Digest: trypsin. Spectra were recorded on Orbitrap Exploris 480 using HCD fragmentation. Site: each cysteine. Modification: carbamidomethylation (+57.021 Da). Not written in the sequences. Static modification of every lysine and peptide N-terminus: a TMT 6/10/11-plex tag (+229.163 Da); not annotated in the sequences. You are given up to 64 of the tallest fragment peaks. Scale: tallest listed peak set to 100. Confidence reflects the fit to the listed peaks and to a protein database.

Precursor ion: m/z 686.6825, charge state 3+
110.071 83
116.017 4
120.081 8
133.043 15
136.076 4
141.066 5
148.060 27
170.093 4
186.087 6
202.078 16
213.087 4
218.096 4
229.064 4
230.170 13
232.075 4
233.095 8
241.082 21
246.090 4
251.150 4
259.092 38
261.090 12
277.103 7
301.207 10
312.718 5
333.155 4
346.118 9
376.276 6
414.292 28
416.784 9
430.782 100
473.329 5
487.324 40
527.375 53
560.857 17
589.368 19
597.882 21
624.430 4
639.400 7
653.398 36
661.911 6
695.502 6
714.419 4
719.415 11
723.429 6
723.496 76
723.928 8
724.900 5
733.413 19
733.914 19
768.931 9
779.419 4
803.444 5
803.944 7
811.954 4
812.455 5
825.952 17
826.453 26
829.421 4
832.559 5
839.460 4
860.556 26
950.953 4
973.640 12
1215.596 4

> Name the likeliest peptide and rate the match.
AIIPVHIFGQCANMEE [0.99]

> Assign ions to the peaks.
ion	m/z
imm H	110.071
imm F	120.081
imm C(cam)	133.043
y1	148.060
internal GQ	186.087
internal NM-CO	218.096
intact tag	230.170
internal CA	232.075
internal ME-CO	233.095
internal NM	246.090
internal HI	251.150
y2-H2O	259.092
internal ME	261.090
y2	277.103
b1	301.207
internal FGQ	333.155
internal GQC	346.118
b2	414.292
b6++	430.782
b7++	487.324
b3	527.375
b8++	560.857
b9++	589.368
b4	624.430
b10++	653.398
a5	695.502
b5	723.496
b11-NH3++	724.900
b11++	733.413
b11++ 13C	733.914
b12++	768.931
b13++	825.952
b13++ 13C	826.453
a6	832.559
b6	860.556
b7	973.640

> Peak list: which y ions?
y1 and y2.

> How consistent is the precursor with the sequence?
The calculated m/z is 686.6832, so the error is -1.0 ppm.